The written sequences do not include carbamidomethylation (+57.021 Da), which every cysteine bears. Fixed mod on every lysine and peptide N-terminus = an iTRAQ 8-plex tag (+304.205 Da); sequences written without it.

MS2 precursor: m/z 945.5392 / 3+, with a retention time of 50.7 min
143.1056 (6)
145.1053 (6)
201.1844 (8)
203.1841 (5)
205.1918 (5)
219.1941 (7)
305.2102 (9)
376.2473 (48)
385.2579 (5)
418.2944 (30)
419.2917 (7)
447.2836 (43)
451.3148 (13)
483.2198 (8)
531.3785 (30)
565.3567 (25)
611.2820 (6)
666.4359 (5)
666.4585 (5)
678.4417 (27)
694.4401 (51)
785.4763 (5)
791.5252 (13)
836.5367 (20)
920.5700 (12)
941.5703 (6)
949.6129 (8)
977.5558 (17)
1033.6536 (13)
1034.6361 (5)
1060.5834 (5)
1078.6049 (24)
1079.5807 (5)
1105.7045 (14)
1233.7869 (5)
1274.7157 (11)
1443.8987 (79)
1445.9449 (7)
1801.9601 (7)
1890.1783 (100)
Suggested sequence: LLYPADTPVGNDQLLEILNK
P(correct): 99%
Calculated monoisotopic mass: 2833.6051 Da
Backbone bonds with an ion: 12 of 19
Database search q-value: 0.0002
Protein: Periostin (POSTN, A0ABI7ZPA9)
Residues: 627-646
Species: Felis catus
Precursor neutral mass: 2833.596 Da
Peak assignments:
305.2102: tag ion
418.2944: b1
451.3148: y1
483.2198: internal-PVGND
531.3785: b2
565.3567: y2
678.4417: y3
694.4401: b3
791.5252: y4
920.5700: y5
977.5558: b6
1033.6536: y6
1060.5834: b7-H2O
1078.6049: b7
1274.7157: b9
1801.9601: b14

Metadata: Biological source: Felis catus. Sample details: time: 7 days post-infection. The protease used was trypsin. Measured on TripleTOF 5600.